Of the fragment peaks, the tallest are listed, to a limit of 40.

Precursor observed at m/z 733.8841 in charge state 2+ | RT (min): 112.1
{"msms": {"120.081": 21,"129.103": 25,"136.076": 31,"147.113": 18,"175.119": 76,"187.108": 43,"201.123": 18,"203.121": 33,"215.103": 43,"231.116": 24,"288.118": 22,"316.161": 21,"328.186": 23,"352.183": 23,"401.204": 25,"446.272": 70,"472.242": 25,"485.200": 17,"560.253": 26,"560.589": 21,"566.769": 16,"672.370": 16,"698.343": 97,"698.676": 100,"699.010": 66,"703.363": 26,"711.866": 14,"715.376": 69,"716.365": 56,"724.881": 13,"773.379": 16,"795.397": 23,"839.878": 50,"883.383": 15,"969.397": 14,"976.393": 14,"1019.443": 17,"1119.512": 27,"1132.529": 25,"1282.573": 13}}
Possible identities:
- TRVVTDFSEVTGR	0.60
Labelled peaks:
- 120.081: Imm-F
- 175.119: y1
- 316.161: y3-17
- 672.370: b6
- 724.881: p-18^2
- 795.397: y7

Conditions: Proteins extracted in 2% SDC with sonication, reduced, alkylated and digested twice with trypsin, desalted on C18 tips; label-free reverse-phase nanoLC (180 min gradient) on a Q Exactive Plus, positive mode, top-10 HCD. Conditions of this sample: organism: Synechococcus; treatment: cyanophage infection. Protease: trypsin. Ions fragmented via HCD.